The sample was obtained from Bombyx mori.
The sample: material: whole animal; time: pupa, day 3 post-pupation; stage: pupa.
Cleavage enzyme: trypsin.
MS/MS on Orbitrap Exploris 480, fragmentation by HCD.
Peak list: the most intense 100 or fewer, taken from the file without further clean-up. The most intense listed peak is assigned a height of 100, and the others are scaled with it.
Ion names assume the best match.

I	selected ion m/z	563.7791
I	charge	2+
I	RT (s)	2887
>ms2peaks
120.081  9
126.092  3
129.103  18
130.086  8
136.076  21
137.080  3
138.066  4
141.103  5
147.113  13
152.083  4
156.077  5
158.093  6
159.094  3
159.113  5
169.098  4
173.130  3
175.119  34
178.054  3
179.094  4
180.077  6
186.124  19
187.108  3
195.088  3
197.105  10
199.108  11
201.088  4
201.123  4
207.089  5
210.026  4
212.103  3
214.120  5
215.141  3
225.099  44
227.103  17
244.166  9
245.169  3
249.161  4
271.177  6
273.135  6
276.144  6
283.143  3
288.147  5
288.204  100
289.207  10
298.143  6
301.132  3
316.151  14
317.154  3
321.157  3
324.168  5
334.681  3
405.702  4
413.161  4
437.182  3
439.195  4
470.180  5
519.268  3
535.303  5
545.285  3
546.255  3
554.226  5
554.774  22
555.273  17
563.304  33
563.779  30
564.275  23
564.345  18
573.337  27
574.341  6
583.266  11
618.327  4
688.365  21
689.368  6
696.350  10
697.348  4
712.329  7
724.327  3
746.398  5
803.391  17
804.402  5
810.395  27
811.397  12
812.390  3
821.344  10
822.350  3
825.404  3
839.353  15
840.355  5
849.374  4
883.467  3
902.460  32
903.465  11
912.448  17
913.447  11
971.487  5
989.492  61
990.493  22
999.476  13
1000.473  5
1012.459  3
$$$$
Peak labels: [(158.093, "y1-NH3"), (159.113, "internal SV-CO"), (169.098, "internal SV-H2O"), (175.119, "y1"), (187.108, "internal SV"), (197.105, "a2"), (207.089, "b2-H2O"), (225.099, "b2"), (271.177, "y2-NH3"), (288.204, "y2"), (289.207, "y2 iso1"), (324.168, "b3"), (439.195, "b4"), (554.226, "b5"), (554.774, "parent-H2O 2+"), (555.273, "parent-H2O 2+ iso1"), (563.779, "parent 2+"), (573.337, "y5"), (574.341, "y5 iso1"), (688.365, "y6"), (689.368, "y6 iso1"), (724.327, "b7"), (803.391, "y7"), (821.344, "b8-H2O"), (822.350, "b8-H2O iso1"), (839.353, "b8"), (840.355, "b8 iso1"), (902.460, "y8"), (903.465, "y8 iso1"), (971.487, "y9-H2O"), (989.492, "y9"), (990.493, "y9 iso1")]
Best hit: HSVDDGLDLR (high, 99%)
Mass error: +1.9 ppm
Share of listed intensity explained: 53%
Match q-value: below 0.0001
Taxon: Bombyx mori
Residues the ladder does not order: G6-L7